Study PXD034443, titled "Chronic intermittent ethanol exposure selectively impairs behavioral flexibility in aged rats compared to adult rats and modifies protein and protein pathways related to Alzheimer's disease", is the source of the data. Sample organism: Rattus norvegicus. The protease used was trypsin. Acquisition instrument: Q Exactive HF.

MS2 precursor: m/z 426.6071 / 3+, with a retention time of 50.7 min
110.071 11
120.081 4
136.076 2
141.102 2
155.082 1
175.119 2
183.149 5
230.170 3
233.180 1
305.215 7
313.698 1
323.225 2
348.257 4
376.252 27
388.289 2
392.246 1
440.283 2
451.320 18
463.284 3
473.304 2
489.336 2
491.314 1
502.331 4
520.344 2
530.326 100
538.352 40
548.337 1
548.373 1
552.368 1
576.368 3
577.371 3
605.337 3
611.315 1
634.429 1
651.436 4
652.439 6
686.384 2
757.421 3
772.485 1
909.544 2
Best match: [TMTpro]-APGPLSK[TMTpro] (98%)
Mods: a TMTpro tag on the N-terminus and a TMTpro tag on K7; Molecular formula: C46[13C]14H102N10[15N]4O15; Intensity explained: 74%; Backbone bonds with an ion: 6 of 6; Observed mass: 1276.799 Da
Marked peaks: 451.320 y1; 538.352 y2; 651.436 y3; 376.252 b1; 473.304 b2; 530.326 b3; 520.344 y2-H2O; 348.257 a1; 502.331 a3; 155.082 int(PG); 305.215 tag ion